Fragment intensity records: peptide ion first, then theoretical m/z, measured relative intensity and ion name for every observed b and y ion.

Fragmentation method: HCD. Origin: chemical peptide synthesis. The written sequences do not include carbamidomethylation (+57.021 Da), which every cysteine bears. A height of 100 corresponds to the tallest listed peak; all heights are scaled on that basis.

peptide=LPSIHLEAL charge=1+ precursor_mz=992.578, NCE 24
548.319  37.7 (b5); 582.325  45.3 (y5); 661.403  68.2 (b6); 695.409  16.0 (y6)
782.441  23.2 (y7); 790.446  57.9 (b7); 861.483  100.0 (b8); 879.493  22.4 (y8)

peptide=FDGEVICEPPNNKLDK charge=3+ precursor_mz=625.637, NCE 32
147.113  14.5 (y1); 262.140  8.7 (y2); 263.103  33.5 (b2); 320.124  14.1 (b3)
375.224  5.0 (y3); 414.732  5.3 (y7^2); 449.167  11.6 (b4); 463.259  52.0 (y8^2)
503.319  2.7 (y4); 527.780  1.2 (y9^2); 548.235  6.4 (b5); 607.795  19.9 (y10^2)
661.319  2.8 (b6); 664.337  22.0 (y11^2); 713.872  12.0 (y12^2); 731.405  3.8 (y6)
778.393  1.4 (y13^2); 806.904  16.2 (y14^2); 821.350  0.6 (b7); 828.457  20.0 (y7)
864.417  10.4 (y15^2); 925.510  100.0 (y8); 950.392  0.7 (b8); 1054.553  11.8 (y9)
1214.583  20.4 (y10); 1327.667  5.3 (y11)

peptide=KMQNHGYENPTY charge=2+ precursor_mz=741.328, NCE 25
182.081  6.2 (y1); 260.143  1.6 (b2); 283.129  6.1 (y2); 380.182  63.6 (y3)
388.201  2.2 (b3); 430.198  1.7 (b7^2); 494.225  11.9 (y4); 502.244  2.1 (b4)
551.740  29.1 (b9^2); 600.267  31.4 (b10^2); 639.303  12.7 (b5); 650.791  100.0 (b11^2)
696.325  2.5 (b6); 843.352  4.5 (y7); 859.388  7.6 (b7); 980.411  3.8 (y8)
988.431  14.0 (b8); 1094.454  2.1 (y9); 1102.474  55.5 (b9)

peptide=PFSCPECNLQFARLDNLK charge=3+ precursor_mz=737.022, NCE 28
147.113  10.0 (y1); 245.128  23.5 (b2); 260.197  2.1 (y2); 332.160  17.1 (b3)
374.240  9.4 (y3); 492.191  13.4 (b4); 666.375  2.4 (y11^2); 746.390  9.6 (y12^2)
810.912  3.0 (y13^2); 859.438  100.0 (y14^2); 918.414  6.0 (b15^2); 939.453  20.1 (y15^2)
975.435  12.4 (b16^2); 982.969  76.3 (y16^2); 1031.977  2.3 (b17^2); 1056.504  23.3 (y17^2)
1104.616  3.3 (y9)

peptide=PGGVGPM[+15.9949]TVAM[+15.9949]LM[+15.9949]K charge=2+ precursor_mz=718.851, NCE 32
147.113  30.2 (y1); 155.081  31.9 (b2); 212.103  78.4 (b3); 294.148  21.5 (y2)
311.171  59.6 (b4); 368.193  31.9 (b5); 535.258  15.4 (y9^2); 554.268  10.7 (y4)
563.769  10.7 (y10^2); 612.281  12.1 (b7); 625.305  100.0 (y5); 641.814  5.2 (y12^2)
724.373  15.2 (y6); 812.397  6.5 (b9); 825.421  12.2 (y7); 883.434  7.1 (b10)
1030.470  6.6 (b11); 1069.509  10.4 (y9); 1126.531  17.3 (y10)

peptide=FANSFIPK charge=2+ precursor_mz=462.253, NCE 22
147.113  5.6 (y1); 219.113  79.9 (b2); 244.166  86.7 (y2); 333.156  9.1 (b3)
353.200  3.6 (y6^2); 357.250  7.1 (y3); 388.719  1.2 (y7^2); 420.188  3.8 (b4)
504.318  7.3 (y4); 567.256  5.3 (b5); 591.350  17.2 (y5); 680.340  7.3 (b6)
705.393  100.0 (y6); 776.430  34.5 (y7)

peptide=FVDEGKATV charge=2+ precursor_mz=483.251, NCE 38
118.086  36.5 (y1); 247.144  100.0 (b2); 290.171  9.9 (y3); 362.171  38.1 (b3)
418.266  57.6 (y4); 475.287  95.2 (y5); 491.214  3.7 (b4); 604.330  43.3 (y6)
719.357  89.8 (y7); 747.367  8.3 (b7); 818.425  14.2 (y8)

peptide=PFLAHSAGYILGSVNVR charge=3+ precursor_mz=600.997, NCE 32
175.119  6.9 (y1); 245.128  4.4 (b2); 274.187  0.9 (y2); 283.658  2.7 (b5^2)
327.174  2.5 (b6^2); 358.213  1.4 (b3); 362.692  1.0 (b7^2); 372.722  1.3 (y7^2)
388.230  7.8 (y3); 391.203  10.8 (b8^2); 429.250  1.2 (b4); 472.735  13.9 (b9^2)
487.299  6.0 (y4); 529.277  4.7 (b10^2); 566.309  5.0 (b5); 574.331  15.6 (y5)
614.330  2.9 (b12^2); 631.352  100.0 (y6); 653.341  3.7 (b6); 724.378  3.4 (b7)
744.436  55.4 (y7); 781.399  13.4 (b8); 852.465  3.0 (y16^2); 857.520  7.9 (y8)
944.462  40.9 (b9); 1057.547  16.7 (b10); 1077.605  1.5 (y10); 1148.642  1.0 (y11)

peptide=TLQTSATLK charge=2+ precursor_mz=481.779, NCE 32
147.113  19.2 (y1); 215.139  73.4 (b2); 260.160  2.9 (y5^2); 260.197  22.5 (y2)
310.684  1.3 (y6^2); 343.198  7.6 (b3); 361.245  29.9 (y3); 374.714  5.2 (y7^2)
431.256  3.4 (y8^2); 432.282  15.0 (y4); 444.245  0.7 (b4); 519.314  31.1 (y5)
620.361  72.0 (y6); 748.420  100.0 (y7); 861.504  4.7 (y8)

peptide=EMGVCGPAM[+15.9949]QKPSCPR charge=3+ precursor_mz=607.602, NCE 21
261.090  5.6 (b2); 308.647  0.3 (y5^2); 318.112  2.8 (b3); 372.695  1.0 (y6^2)
417.180  5.2 (b4); 436.724  1.2 (y7^2); 510.242  1.9 (y8^2); 577.211  2.1 (b5)
594.287  13.8 (y10^2); 603.259  0.4 (b11^2); 616.287  4.0 (y5); 622.797  67.0 (y11^2)
695.302  0.9 (b13^2); 702.813  100.0 (y12^2); 752.347  4.0 (y13^2); 780.858  33.4 (y14^2)
846.378  0.5 (y15^2)

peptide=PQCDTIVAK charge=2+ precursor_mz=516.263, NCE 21
147.113  39.5 (y1); 218.150  35.4 (y2); 226.119  80.1 (b2); 386.149  15.7 (b3)
467.737  29.2 (y8^2); 715.308  17.6 (b6); 806.408  100.0 (y7); 814.376  27.0 (b7)
885.413  19.5 (b8); 934.466  24.5 (y8)

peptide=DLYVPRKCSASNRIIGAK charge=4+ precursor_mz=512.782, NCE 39
138.089  3.9 (y3^2); 147.113  64.3 (y1); 218.150  11.6 (y2); 229.118  34.3 (b2)
275.171  15.9 (y3); 388.255  7.0 (y4); 392.182  6.2 (b3); 519.960  50.8 (y14^3)
552.982  26.1 (y15^3); 607.337  26.6 (y16^3); 779.436  100.0 (y14^2); 828.970  9.6 (y15^2)
858.516  7.7 (y8); 915.986  4.0 (b16^2)